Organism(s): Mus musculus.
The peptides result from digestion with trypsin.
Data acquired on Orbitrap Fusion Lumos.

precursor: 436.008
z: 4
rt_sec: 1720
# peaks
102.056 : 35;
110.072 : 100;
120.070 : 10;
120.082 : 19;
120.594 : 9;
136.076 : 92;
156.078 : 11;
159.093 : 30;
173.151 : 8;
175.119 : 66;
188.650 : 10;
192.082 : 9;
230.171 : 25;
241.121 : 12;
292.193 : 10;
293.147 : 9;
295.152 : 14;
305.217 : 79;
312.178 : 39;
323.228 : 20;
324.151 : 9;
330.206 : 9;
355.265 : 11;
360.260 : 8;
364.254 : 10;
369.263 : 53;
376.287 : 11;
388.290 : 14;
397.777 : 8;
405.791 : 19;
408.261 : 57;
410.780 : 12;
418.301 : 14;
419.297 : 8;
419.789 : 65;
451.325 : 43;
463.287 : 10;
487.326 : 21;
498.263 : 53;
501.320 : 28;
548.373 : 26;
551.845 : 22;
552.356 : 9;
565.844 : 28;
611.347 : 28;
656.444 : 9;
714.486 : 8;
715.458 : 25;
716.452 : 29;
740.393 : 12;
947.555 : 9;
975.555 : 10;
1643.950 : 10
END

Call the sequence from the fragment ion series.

The neutral mass calculated from the precursor m/z 436.008 and charge 4+ is 1740.003 Da.

y ions in order from the C-terminus, measured from water plus a proton (19.018):
y1 175.119: +156.101 = R
y2 312.178: +137.059 = H
y3 498.263: +186.085 = W
y4 611.347: +113.084 = L/I
y5 740.393: +129.046 = E
Gap between the last y ion and the whole peptide (MH+): 1000.62 = a gap (residues unknown)

These steps get as far as [1000.62]ELWHR, leaving the gaps open. I and L are not distinguished.

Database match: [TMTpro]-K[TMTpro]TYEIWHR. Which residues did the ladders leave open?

- [TMTpro]-K[TMTpro]TY: calculated 1000.620, observed 1000.62
The peptide's calculated mass is 1739.997 Da.

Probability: 99%
Annotated peaks: y1 +R at 175.12 | y2 +H at 312.18 | y3 +W at 498.26 | y4 +I at 611.35 | y5 +E at 740.39 | b1 2+ +[TMTpro]-K[TMTpro] at 369.26 | b2 2+ +T at 419.79 | b3 2+ +Y at 501.32 | b4 2+ +E at 565.84 | y2-NH3 at 295.15 | y3-NH3 2+ at 241.12 | b2-H2O 2+ at 410.78 | E immonium at 102.06 | H immonium at 110.07 | Y immonium at 136.08 | W immonium at 159.09 | cleaved tag at 305.22